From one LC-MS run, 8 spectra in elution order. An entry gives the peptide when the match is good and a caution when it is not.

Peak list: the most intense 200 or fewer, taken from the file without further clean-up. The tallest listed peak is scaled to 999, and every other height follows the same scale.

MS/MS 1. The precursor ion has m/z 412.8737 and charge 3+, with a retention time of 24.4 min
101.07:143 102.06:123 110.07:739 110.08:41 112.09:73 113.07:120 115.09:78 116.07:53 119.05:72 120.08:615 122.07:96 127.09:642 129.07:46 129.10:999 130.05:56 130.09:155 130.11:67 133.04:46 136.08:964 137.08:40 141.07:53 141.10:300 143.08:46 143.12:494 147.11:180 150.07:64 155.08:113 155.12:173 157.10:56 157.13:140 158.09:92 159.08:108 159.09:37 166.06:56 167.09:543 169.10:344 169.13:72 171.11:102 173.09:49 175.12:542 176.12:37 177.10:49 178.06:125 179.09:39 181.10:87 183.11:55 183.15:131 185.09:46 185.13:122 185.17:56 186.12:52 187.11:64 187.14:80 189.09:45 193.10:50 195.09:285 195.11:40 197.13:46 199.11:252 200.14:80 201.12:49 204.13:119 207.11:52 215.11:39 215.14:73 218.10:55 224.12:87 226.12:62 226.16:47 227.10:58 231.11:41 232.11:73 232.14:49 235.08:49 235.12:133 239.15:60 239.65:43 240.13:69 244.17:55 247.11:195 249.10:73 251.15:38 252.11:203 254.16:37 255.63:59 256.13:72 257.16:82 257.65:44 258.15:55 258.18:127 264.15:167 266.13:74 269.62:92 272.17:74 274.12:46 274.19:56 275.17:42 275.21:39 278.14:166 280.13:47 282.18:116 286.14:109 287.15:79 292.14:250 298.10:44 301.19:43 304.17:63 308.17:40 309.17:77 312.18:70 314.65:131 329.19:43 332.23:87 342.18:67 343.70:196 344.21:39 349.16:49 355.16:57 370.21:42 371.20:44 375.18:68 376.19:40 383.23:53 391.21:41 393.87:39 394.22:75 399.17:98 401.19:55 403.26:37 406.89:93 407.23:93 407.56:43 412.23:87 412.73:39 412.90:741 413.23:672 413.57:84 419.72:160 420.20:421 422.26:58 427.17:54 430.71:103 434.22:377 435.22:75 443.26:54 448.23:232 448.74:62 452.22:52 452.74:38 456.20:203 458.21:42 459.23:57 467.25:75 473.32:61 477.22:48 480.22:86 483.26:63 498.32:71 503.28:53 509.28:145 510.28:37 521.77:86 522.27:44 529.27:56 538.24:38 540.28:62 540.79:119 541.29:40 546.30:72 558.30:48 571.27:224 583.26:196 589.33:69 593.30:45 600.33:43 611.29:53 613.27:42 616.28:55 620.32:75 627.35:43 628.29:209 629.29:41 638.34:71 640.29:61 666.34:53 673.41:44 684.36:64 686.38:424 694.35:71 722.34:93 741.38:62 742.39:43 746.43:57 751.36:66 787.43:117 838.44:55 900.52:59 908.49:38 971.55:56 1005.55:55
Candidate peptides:
* GHFGPIH(cam)C(cam)VR (70%)
* something else (30%)
Annotation: imm H at 110.07, imm R-NH3 at 112.09, imm F at 120.08, imm C(cam) at 133.04, y1-NH3 at 158.09, a2 at 167.09, y1 at 175.12, y1 iso1 at 176.12, b2 at 195.09, y2-NH3 at 257.16, y2 at 274.19, y4++ at 314.65, y5++ at 371.20, b4 at 399.17, y6++ at 419.72, y3 at 434.22, y3 iso1 at 435.22, y7++ at 448.23, y7++ iso1 at 448.74, y8++ at 521.77, y8++ iso1 at 522.27, y4 at 628.29, y5 at 741.38, y5 iso1 at 742.39, y6 at 838.44

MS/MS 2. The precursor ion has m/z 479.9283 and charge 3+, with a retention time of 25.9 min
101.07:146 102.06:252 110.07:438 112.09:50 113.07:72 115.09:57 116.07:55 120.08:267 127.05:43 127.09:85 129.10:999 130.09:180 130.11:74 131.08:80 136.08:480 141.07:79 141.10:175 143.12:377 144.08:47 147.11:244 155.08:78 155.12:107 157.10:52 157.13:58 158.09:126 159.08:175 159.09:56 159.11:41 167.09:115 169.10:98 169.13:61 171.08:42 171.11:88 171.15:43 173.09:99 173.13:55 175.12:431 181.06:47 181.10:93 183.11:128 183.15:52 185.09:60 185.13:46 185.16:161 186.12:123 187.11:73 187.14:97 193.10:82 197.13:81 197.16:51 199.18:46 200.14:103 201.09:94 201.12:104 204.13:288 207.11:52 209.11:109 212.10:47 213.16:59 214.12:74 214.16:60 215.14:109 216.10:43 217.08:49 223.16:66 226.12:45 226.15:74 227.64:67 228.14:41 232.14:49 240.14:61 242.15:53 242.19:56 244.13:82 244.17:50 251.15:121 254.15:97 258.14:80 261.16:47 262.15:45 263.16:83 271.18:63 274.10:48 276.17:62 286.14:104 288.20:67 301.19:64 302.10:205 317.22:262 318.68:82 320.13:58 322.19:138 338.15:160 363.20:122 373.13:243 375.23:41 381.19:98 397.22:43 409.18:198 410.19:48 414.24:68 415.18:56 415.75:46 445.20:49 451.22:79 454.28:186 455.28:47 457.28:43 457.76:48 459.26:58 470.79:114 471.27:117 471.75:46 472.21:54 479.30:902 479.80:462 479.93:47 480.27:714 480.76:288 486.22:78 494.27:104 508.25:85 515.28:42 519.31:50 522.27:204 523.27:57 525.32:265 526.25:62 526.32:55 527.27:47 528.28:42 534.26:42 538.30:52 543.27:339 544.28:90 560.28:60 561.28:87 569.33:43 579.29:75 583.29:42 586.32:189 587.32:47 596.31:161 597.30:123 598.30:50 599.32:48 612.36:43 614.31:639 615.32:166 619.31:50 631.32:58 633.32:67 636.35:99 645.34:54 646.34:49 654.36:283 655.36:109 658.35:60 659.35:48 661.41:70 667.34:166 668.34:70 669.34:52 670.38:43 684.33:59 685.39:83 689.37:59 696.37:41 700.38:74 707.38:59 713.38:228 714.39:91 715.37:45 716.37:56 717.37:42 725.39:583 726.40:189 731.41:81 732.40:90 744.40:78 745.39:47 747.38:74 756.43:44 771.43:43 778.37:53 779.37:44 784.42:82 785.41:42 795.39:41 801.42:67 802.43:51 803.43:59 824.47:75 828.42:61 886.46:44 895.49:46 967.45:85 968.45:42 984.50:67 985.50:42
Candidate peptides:
* (cam)-KLDEAVAEAHLGK (60%)
* K(cam)LDEAVAEAHLGK (10%)
* something else (30%)
The site of the modification is ambiguous.
Annotation for the leading candidate: imm E at 102.06, imm H at 110.07, y1-H2O at 129.10, y1-NH3 at 130.09, y1-H2O iso1 at 130.11, b2-H2O++ at 141.10, y1 at 147.11, y3++ at 159.11, b1 at 186.12, y2-NH3 at 187.11, y2 at 204.13, y4++ at 227.64, int(AVA) at 242.15, y5++ at 263.16, y3 at 317.22, y6-H2O++ at 318.68, int(EAH-H2O) at 320.13, int(AHL) at 322.19, int(EAH) at 338.15, y7++ at 363.20, int(AEAH) at 409.18, int(AEAH) iso1 at 410.19, b3 at 414.24, int(DEAV) at 415.18, y4 at 454.28, y4 iso1 at 455.28, parent+++ at 479.93, a4 at 515.28, b4-NH3 at 526.25, b4 at 543.27, b4 iso1 at 544.28, b10++ at 561.28, a5 at 586.32, a5 iso1 at 587.32, b5-H2O at 596.31, b5-NH3 at 597.30, b5-NH3 iso1 at 598.30, b5 at 614.31, b5 iso1 at 615.32, y6-H2O at 636.35, b12++ at 646.34, y6 at 654.36, y6 iso1 at 655.36, a6 at 685.39, y7-H2O at 707.38, b6 at 713.38, b6 iso1 at 714.39, y7 at 725.39, y7 iso1 at 726.40, a7 at 756.43, b7 at 784.42, y8 at 824.47, b9 at 984.50, b9 iso1 at 985.50

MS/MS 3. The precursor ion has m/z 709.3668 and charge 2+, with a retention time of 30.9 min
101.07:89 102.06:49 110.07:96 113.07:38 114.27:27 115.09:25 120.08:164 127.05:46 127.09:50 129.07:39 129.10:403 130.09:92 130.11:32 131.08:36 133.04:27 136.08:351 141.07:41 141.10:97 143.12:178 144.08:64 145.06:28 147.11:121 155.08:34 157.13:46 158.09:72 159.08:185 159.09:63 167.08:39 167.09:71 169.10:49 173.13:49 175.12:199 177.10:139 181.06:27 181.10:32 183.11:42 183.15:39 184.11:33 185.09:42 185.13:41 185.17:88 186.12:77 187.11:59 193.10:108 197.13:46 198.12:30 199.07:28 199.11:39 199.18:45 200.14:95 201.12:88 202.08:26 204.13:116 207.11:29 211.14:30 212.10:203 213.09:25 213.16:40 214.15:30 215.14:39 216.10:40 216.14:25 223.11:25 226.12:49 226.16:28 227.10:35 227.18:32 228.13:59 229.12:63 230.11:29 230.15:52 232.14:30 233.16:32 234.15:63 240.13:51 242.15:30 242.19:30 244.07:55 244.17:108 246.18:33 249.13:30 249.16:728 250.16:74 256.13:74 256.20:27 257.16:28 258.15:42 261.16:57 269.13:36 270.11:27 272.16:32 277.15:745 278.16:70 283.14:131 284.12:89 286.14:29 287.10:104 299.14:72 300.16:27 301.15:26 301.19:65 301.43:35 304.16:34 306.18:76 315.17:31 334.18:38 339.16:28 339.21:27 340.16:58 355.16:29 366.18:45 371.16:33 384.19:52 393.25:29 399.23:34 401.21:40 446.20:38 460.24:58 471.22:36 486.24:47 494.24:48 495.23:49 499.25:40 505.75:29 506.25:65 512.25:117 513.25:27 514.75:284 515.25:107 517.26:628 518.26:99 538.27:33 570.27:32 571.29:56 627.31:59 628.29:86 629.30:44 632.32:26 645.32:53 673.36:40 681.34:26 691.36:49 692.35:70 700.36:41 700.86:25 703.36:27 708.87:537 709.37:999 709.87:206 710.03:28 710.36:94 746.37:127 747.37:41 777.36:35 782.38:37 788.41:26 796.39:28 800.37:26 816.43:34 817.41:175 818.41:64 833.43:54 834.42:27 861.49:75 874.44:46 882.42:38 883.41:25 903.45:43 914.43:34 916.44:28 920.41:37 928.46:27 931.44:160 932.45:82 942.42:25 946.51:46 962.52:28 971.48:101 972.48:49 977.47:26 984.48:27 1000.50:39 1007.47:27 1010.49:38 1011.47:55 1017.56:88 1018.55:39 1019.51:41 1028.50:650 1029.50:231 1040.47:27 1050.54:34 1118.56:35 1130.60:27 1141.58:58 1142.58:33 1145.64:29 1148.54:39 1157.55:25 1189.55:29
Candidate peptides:
* YLIPNATQPE(cam)SK (75%)
* something else (25%)
Annotation: imm Q at 101.07, y1-H2O at 129.10, y1-NH3 at 130.09, y1-H2O iso1 at 130.11, imm Y at 136.08, y1 at 147.11, int(IP-CO) at 183.15, int(PN-CO) at 184.11, int(QP-CO) at 198.12, int(LI-CO) at 199.18, int(IP) at 211.14, int(PN) at 212.10, y2-H2O at 216.14, int(QP) at 226.12, int(LI) at 227.18, int(TQ) at 230.11, y2 at 234.15, a2 at 249.16, a2 iso1 at 250.16, int(PE(cam)-CO) at 256.13, b2 at 277.15, b2 iso1 at 278.16, int(PNA) at 283.14, int(PE(cam)) at 284.12, int(ATQ) at 301.15, int(PE(cam)S) at 371.16, int(PNAT) at 384.19, y4-H2O at 499.25, y9-H2O++ at 505.75, y9-NH3++ at 506.25, int(PNATQ) at 512.25, int(PNATQ) iso1 at 513.25, y9++ at 514.75, y9++ iso1 at 515.25, y4 at 517.26, y4 iso1 at 518.26, y5-H2O at 627.31, y5-NH3 at 628.29, y5-NH3 iso1 at 629.30, y5 at 645.32, parent-H2O++ at 700.36, parent-H2O++ iso1 at 700.86, parent++ at 709.37, parent++ iso1 at 709.87, y6 at 746.37, y6 iso1 at 747.37, y7-NH3 at 800.37, y7 at 817.41, y7 iso1 at 818.41, y8-NH3 at 914.43, y8 at 931.44, y8 iso1 at 932.45, y9-H2O at 1010.49, y9-NH3 at 1011.47, y9 at 1028.50, y9 iso1 at 1029.50, y10 at 1141.58, y10 iso1 at 1142.58

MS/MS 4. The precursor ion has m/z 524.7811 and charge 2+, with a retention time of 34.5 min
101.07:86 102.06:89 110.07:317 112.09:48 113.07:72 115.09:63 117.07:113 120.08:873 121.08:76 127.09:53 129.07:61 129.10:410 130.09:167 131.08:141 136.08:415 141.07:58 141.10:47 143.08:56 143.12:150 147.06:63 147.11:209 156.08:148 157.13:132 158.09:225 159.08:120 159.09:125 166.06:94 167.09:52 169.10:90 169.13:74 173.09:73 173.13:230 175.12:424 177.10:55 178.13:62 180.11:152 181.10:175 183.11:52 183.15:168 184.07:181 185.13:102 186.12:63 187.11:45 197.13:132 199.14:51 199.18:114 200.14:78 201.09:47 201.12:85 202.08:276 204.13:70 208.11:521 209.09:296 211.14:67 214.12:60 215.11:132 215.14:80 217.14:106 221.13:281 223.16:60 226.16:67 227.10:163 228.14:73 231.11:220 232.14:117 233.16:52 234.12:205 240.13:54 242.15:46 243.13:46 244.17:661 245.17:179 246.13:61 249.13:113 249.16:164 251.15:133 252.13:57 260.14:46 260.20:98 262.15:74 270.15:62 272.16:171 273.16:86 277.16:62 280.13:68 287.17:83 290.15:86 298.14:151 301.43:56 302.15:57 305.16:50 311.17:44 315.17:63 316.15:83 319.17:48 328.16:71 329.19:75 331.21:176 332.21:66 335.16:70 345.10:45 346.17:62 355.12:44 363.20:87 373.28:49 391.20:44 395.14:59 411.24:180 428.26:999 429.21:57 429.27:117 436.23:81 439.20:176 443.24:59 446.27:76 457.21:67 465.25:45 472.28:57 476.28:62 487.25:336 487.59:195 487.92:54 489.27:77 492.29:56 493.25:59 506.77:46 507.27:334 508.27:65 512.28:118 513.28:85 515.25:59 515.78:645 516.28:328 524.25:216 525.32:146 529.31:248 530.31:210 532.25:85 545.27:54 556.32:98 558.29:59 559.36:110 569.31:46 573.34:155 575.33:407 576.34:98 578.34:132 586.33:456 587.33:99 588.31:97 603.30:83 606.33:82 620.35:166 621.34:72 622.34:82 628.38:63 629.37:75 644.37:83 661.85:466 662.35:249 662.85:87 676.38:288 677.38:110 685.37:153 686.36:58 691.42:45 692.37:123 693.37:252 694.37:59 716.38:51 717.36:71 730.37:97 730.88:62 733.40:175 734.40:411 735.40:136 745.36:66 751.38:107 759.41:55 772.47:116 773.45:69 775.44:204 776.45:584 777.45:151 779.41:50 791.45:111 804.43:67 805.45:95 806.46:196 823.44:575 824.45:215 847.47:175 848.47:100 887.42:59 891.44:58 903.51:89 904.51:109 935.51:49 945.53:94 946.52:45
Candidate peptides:
* (cam)-SGLNIANFR (65%)
* something else (35%)
Annotation: imm R-NH3 at 112.09, a1 at 117.07, imm F at 120.08, imm F iso1 at 121.08, y1-NH3 at 158.09, y1 at 175.12, b2-H2O at 184.07, b2 at 202.08, a3 at 287.17, y2-NH3 at 305.16, b3 at 315.17, b4 at 429.21, y3 at 436.23, y4 at 507.27, y4 iso1 at 508.27, parent-H2O++ at 515.78, parent-H2O++ iso1 at 516.28, y5 at 620.35, y6-NH3 at 717.36, y6 at 734.40, y6 iso1 at 735.40, y7 at 847.47, y7 iso1 at 848.47, y8 at 904.51

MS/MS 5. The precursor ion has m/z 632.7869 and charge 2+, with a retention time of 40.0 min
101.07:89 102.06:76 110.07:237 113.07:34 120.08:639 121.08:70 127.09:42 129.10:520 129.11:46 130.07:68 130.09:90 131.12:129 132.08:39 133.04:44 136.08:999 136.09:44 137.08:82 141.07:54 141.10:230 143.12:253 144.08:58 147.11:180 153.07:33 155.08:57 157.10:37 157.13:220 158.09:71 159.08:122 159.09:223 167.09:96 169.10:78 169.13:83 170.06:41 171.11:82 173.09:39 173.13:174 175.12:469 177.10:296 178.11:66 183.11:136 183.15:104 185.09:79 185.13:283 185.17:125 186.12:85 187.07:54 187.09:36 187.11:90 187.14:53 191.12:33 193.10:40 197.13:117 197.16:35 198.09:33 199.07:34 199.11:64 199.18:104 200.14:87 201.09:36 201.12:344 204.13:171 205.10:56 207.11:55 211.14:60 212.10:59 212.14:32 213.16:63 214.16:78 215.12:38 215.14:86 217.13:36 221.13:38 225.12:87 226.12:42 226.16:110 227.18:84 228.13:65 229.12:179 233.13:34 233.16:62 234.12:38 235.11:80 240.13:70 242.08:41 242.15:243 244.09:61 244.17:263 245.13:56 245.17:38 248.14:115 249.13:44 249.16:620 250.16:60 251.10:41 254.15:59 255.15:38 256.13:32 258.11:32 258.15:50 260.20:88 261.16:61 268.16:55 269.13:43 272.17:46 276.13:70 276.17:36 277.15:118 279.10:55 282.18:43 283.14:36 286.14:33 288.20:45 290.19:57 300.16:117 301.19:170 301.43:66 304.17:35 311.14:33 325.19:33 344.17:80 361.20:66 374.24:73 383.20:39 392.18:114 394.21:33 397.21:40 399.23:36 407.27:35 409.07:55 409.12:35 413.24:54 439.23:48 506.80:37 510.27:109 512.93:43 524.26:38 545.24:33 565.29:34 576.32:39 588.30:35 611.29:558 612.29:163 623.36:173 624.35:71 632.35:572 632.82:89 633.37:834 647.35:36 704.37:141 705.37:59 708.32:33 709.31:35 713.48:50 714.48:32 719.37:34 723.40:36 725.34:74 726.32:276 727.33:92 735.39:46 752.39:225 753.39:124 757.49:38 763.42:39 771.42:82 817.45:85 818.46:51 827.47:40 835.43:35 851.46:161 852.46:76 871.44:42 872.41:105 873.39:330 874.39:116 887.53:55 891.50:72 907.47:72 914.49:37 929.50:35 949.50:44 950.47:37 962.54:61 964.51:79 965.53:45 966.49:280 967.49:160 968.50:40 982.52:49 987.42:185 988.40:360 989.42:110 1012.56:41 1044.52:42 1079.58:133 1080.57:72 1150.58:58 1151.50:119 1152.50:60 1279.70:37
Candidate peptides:
* LYDFN(deam)SYWR (99%)
Precursor mass error: +2.5 ppm
Backbone bonds with an ion: 7 of 8
Annotation: imm F at 120.08, imm F iso1 at 121.08, imm R at 129.11, imm Y at 136.08, imm Y iso1 at 137.08, y1-NH3 at 158.09, imm W at 159.09, y1 at 175.12, a2 at 249.16, a2 iso1 at 250.16, b2 at 277.15, y2-NH3 at 344.17, y2 at 361.20, b3 at 392.18, y3 at 524.26, y4 at 611.29, y4 iso1 at 612.29, y5 at 726.32, y5 iso1 at 727.33, y6 at 873.39, y6 iso1 at 874.39, y7 at 988.40

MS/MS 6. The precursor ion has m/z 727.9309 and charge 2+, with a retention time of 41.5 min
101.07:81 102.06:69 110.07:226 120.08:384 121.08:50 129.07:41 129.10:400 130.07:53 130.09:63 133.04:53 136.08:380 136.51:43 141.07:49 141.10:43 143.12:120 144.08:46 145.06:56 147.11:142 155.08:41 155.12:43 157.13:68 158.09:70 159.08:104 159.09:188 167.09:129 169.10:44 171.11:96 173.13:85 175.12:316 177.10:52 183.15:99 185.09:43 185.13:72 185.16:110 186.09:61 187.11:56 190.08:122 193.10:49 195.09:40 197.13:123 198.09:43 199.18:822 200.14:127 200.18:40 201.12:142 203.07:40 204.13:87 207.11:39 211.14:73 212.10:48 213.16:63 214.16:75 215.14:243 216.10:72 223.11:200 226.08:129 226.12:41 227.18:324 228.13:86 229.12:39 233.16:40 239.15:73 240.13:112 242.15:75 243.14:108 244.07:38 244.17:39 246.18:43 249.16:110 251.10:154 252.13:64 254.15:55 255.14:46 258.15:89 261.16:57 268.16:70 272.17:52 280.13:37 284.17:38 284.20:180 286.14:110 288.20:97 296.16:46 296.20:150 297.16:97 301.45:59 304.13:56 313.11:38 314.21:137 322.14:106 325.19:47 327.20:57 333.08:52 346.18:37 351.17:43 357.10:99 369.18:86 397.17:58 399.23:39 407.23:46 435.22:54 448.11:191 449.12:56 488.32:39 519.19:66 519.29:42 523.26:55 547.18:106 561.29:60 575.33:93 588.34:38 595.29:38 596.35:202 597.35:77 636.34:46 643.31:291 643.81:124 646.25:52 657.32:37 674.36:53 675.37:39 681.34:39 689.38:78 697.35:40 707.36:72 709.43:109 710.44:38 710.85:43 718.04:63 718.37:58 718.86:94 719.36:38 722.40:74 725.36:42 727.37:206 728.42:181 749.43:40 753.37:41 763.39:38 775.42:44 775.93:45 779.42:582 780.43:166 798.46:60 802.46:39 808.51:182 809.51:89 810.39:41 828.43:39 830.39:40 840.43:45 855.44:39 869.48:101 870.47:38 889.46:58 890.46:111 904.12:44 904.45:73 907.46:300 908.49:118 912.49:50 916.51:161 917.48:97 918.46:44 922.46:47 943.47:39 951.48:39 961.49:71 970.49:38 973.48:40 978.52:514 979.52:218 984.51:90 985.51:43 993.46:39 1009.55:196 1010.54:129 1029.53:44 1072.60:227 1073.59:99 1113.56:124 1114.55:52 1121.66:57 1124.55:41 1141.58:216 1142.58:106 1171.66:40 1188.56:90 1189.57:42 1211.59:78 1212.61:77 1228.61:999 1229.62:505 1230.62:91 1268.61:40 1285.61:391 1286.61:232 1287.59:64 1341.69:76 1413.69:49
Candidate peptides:
* LGLVGVNLTLD(cam)GVK (35%)
* something else (65%)
Annotation: y1-H2O at 129.10, y1-NH3 at 130.09, a2 at 143.12, y1 at 147.11, b2 at 171.11, y2 at 246.18, b3 at 284.20, y5 at 588.34, y6 at 689.38, y7 at 802.46, y8 at 916.51, y10 at 1072.60, y10 iso1 at 1073.59, y11 at 1171.66

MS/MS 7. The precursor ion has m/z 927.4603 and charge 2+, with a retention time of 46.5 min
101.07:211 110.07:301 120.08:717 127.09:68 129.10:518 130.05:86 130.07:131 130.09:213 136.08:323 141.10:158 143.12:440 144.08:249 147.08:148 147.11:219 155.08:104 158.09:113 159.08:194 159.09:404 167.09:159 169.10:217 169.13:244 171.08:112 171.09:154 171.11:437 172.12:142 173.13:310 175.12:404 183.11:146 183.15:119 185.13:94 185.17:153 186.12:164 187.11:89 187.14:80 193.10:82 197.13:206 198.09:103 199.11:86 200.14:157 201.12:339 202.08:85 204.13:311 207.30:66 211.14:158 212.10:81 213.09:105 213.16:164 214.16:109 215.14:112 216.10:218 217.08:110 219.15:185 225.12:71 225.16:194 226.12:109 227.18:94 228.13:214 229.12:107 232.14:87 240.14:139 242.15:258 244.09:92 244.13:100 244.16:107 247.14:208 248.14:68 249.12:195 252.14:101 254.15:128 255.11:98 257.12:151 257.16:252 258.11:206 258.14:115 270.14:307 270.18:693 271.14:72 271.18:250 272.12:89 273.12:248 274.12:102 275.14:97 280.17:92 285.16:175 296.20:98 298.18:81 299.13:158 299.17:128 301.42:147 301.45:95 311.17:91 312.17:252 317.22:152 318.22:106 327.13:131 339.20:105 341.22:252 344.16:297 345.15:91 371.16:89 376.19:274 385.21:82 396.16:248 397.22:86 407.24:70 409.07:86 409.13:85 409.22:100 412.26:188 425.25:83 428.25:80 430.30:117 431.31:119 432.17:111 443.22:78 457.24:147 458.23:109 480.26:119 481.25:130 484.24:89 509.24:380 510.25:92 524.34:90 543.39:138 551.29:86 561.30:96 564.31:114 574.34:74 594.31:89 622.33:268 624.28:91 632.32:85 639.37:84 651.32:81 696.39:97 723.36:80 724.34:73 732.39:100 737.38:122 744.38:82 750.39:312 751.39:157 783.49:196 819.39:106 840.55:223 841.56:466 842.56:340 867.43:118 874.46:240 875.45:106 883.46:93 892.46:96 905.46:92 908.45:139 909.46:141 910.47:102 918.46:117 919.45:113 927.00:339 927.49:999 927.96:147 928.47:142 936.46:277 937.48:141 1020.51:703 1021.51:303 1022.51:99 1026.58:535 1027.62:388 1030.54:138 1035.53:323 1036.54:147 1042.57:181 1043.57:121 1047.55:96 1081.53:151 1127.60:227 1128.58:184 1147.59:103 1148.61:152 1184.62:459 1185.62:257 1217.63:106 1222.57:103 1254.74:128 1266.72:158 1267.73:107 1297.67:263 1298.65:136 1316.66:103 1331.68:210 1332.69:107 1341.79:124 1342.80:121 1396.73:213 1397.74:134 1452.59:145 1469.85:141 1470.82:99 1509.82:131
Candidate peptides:
* (cam)-SHNILQWVLQTDSQQ (35%)
* SH(cam)NILQWVLQTDSQQ (5%)
* something else (60%)
The site of the modification is ambiguous.
Annotation for the leading candidate: imm Q at 101.07, imm H at 110.07, y1-NH3 at 130.05, y1 at 147.08, imm W at 159.09, y2-H2O at 257.12, y2-NH3 at 258.11, y2 at 275.14, y3-H2O at 344.16, b3 at 396.16, a4 at 481.25, b4 at 509.24, b4 iso1 at 510.25, b5 at 622.33, b6 at 750.39, b6 iso1 at 751.39, y7 at 819.39, b7 at 936.46, b8 at 1035.53, b8 iso1 at 1036.54, b9 at 1148.61

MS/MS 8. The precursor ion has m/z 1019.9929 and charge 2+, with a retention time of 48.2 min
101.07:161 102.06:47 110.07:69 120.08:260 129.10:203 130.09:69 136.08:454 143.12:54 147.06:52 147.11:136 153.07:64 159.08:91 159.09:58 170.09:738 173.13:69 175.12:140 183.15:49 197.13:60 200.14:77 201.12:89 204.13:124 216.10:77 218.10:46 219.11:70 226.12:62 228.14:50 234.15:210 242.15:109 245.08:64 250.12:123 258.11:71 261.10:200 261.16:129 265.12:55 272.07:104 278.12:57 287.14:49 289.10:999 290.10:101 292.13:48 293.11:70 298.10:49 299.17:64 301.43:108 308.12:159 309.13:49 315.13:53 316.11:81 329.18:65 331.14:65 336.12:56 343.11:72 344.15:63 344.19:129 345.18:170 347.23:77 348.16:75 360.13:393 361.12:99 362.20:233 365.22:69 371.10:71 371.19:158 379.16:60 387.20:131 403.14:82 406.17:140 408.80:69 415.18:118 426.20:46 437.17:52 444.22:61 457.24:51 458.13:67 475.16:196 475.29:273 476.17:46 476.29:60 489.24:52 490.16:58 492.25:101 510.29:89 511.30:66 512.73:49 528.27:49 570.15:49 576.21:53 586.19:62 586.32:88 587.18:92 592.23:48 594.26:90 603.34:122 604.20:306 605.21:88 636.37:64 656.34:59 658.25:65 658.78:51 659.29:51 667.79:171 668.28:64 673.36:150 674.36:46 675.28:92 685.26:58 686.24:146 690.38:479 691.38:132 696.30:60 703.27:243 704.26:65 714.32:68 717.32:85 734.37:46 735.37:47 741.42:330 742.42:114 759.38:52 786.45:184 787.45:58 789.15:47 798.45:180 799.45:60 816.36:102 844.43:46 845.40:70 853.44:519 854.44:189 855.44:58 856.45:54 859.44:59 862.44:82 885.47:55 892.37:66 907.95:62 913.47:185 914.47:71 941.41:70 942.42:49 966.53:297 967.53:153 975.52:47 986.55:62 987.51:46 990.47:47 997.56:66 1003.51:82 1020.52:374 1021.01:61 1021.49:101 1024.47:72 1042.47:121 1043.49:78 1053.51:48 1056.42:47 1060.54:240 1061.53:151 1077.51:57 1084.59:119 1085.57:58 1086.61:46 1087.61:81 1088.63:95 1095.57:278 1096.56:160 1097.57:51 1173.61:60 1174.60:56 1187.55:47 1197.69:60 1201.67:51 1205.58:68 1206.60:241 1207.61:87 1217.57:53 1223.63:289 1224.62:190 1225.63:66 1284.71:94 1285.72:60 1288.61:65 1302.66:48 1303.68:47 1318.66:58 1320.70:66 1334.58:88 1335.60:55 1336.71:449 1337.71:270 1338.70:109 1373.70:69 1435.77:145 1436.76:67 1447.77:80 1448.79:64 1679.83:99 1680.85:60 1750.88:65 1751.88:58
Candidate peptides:
* (carb)-NMADEVIQEIYSQIQSK (35%)
* something else (65%)
Annotation: imm Q at 101.07, imm E at 102.06, y1-H2O at 129.10, y1-NH3 at 130.09, imm Y at 136.08, y1 at 147.11, int(SQ) at 216.10, y2 at 234.15, int(IQ) at 242.15, int(DE) at 245.08, int(QE) at 258.11, a2 at 261.10, b2-NH3 at 272.07, b2 at 289.10, b2 iso1 at 290.10, int(ADE-H2O) at 298.10, int(ADE) at 316.11, int(SQI) at 329.18, b3-NH3 at 343.11, int(DEV) at 344.15, y3-H2O at 344.19, y3-NH3 at 345.18, b3 at 360.13, y3 at 362.20, int(IQE) at 371.19, int(YSQ) at 379.16, int(ADEV) at 415.18, b4-NH3 at 458.13, b4 at 475.16, y4 at 475.29, b4 iso1 at 476.17, y4 iso1 at 476.29, int(IYSQ) at 492.25, a5 at 576.21, b5-H2O at 586.19, y5-NH3 at 586.32, b5-NH3 at 587.18, y5 at 603.34, b5 at 604.20, a6 at 675.28, b6-H2O at 685.26, b6-NH3 at 686.24, y6 at 690.38, y6 iso1 at 691.38, b6 at 703.27, b7 at 816.36, y7 at 853.44, y7 iso1 at 854.44, y7 iso2 at 855.44, y8 at 966.53, y8 iso1 at 967.53, b9-NH3 at 1056.42, y9 at 1095.57, y10-NH3 at 1206.60, y10-NH3 iso1 at 1207.61, y10 at 1223.63, y11 at 1336.71, y11 iso1 at 1337.71, y11 iso2 at 1338.70, y12 at 1435.77, y14 at 1679.83, y14 iso1 at 1680.85, y15 at 1750.88, y15 iso1 at 1751.88

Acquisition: Taxonomy: Equus caballus. The study examines how the proteome and transcriptome of the equine embryo change during maternal recognition of pregnancy. Embryos were collected by uterine flushing from mares on days 10 to 13 after ovulation, and proteins were compared mainly between small (≤5 mm) and large (≥7 mm) embryos. Sample details: material: embryo (conceptus). For digestion, trypsin was used. Setup: Q Exactive HF, HCD.